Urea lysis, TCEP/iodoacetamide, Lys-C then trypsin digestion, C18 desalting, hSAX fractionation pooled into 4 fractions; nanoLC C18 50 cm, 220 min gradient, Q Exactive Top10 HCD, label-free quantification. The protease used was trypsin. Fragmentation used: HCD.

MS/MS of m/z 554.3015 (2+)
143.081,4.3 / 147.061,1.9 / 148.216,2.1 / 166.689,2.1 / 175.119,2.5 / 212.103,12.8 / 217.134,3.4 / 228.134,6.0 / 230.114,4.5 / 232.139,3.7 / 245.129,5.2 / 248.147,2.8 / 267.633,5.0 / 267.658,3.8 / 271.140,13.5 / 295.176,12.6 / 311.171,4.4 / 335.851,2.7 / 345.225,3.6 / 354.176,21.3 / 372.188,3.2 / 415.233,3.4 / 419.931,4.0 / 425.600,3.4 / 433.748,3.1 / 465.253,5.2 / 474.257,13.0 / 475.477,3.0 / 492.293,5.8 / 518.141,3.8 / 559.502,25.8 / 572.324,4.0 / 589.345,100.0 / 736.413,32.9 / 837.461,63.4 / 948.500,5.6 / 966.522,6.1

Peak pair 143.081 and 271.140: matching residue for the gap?
The distance between the peaks is 128.059, which fits the residue mass of glutamine (Q), 128.059.

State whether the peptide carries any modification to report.
Yes. Modification list: carbamylation on the N-terminus.

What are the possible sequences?
1. (+43.01)-VQTFPFLGR | 0.99

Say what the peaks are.
| m/z | ion |
|---|---|
| 143.081 | b1 |
| 175.119 | y1 |
| 212.103 | int(QT-H2O) |
| 217.134 | int(FP-CO) |
| 230.114 | int(QT) |
| 232.139 | y2 |
| 245.129 | int(FP) |
| 271.140 | b2 |
| 295.176 | y5²⁺ |
| 345.225 | y3 |
| 354.176 | b3-H2O |
| 372.188 | b3 |
| 415.233 | int(PFLG) |
| 474.257 | y8-H2O²⁺ |
| 492.293 | y4 |
| 572.324 | y5-NH3 |
| 589.345 | y5 |
| 736.413 | y6 |
| 837.461 | y7 |
| 948.500 | y8-NH3 |

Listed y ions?
y1, y2, y3, y4, y5, y6 and y7.

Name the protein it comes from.
DNA polymerase delta catalytic subunit (POLD1, P28340), residues 415 to 423.

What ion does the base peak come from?
That's y5 at m/z 589.345, in other words the last 5 residues (PFLGR), charge 1+.

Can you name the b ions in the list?
b1, b2 and b3.